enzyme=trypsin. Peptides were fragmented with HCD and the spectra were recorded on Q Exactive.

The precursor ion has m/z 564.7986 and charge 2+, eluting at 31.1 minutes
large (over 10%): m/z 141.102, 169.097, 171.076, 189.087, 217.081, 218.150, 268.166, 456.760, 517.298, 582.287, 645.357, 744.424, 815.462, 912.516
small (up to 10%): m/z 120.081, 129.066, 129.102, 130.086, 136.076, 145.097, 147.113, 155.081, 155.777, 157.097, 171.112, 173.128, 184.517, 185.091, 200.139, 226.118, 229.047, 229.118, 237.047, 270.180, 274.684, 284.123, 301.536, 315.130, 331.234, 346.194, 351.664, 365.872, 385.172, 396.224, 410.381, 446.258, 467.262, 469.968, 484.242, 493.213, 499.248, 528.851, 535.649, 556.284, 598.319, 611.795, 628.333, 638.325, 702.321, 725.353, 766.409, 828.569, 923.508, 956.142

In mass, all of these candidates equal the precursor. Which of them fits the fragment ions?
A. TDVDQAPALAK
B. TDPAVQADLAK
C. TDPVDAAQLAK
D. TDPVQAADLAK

Choice B, TDPAVQADLAK.

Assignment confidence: 0.99
Marked peaks: 129.10 = y(1)-18 | 130.09 = y(1)-17 | 141.10 = int. PA-28 | 147.11 = y(1) | 169.10 = int. PA | 171.11 = int. AV | 189.09 = a(2) | 200.14 = y(2)-18 | 217.08 = b(2) | 218.15 = y(2) | 229.12 = int. DL | 268.17 = int. PAV | 284.12 = int. DPA | 315.13 = int. QAD | 331.23 = y(3) | 385.17 = b(4) | 396.22 = int. PAVQ | 446.26 = y(4) | 456.76 = y(9)^2 | 467.26 = int. PAVQA | 484.24 = b(5) | 517.30 = y(5) | 556.28 = prec-17^2 | 582.29 = int. PAVQAD | 628.33 = y(6)-17 | 645.36 = y(6) | 744.42 = y(7) | 815.46 = y(8) | 912.52 = y(9)